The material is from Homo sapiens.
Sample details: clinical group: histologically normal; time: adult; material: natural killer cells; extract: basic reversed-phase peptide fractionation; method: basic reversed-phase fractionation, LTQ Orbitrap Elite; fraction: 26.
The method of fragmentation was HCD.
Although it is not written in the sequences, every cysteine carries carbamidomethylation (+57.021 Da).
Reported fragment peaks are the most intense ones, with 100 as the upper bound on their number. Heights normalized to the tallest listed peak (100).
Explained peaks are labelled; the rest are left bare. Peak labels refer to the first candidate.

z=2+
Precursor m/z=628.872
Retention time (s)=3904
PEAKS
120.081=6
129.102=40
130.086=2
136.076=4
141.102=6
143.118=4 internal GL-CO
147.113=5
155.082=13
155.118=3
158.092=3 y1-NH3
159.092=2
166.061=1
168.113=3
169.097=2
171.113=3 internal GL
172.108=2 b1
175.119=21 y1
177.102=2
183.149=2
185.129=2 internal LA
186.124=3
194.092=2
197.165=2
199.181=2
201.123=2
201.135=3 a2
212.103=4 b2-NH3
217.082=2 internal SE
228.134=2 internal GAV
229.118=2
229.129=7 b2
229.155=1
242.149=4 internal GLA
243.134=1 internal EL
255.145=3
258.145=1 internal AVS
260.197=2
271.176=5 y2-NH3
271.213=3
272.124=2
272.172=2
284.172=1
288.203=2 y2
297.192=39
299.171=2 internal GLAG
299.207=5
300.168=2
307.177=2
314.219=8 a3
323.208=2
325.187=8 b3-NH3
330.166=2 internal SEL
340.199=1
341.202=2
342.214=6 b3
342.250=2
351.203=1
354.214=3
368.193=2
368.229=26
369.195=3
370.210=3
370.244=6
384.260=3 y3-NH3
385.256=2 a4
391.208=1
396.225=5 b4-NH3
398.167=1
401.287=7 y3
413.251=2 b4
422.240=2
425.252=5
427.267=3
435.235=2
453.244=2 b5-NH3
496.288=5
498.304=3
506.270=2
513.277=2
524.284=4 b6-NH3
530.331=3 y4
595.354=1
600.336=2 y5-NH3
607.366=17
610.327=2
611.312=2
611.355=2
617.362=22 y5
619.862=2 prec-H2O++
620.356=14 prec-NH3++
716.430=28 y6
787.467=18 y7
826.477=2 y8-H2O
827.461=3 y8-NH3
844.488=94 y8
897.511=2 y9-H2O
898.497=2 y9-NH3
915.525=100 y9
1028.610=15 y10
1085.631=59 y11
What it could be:
1. [Carbamyl]-KGLAGAVSELLR	99%
Modified residues: carbamylation on the N-terminus; Elemental formula: C54H97N17O17; Explained intensity: 64%; Cleavages seen: 11 of 11; Protein: Talin-1 (TLN1, Q9Y490); Protein positions: 613-624; Organism: Homo sapiens; Order not shown by the fragments: none